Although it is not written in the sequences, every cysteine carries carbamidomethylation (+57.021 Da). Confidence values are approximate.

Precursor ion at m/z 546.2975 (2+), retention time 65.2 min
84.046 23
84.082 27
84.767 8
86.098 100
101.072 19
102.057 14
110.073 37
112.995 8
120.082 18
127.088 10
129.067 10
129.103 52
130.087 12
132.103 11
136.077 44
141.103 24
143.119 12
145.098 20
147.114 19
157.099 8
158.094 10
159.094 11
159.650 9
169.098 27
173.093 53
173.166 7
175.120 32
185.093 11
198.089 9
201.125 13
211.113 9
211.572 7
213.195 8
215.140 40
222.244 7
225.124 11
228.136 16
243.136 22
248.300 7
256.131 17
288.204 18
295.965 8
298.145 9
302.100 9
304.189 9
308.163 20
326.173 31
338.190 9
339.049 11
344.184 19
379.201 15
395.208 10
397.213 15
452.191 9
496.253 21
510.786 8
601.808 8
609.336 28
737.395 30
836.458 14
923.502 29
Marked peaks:
Q-17 immonium	84.046
L/I immonium	86.098
Q immonium	101.072
Y immonium	136.077
a2	141.103
y1-17	158.094
b2	169.098
y1	175.120
a3	228.136
b3	256.131
y2	338.190
y3	395.208
y4	496.253
y9^2	510.786
y5	609.336
y6	737.395
y7	836.458
y8	923.502
Match: APSVQLTGYR, probability 99%
PTMs: none | Elemental formula: C48H78N14O15 | Precursor mass error: +3.1 ppm | Intensity explained: 41% | Bonds covered: 9 of 9

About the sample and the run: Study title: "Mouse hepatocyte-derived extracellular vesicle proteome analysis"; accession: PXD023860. Organism(s): Mus musculus. Study of the proteome of extracellular vesicles released by wild-type mouse AML12 hepatocytes, examining fibronectin (FN1) as an EV constituent. EVs were purified from serum-free conditioned medium by differential ultracentrifugation and analysed by shotgun proteomics; no comparison groups are present in the deposited runs. The sample: strain: AML12; material: extracellular vesicles from hepatocyte conditioned medium; genotype: wild type; medium: serum-free medium; time: 48 h conditioning; extract: ultracentrifugation EV pellet. The peptides result from digestion with trypsin. MS/MS acquired on Q Exactive.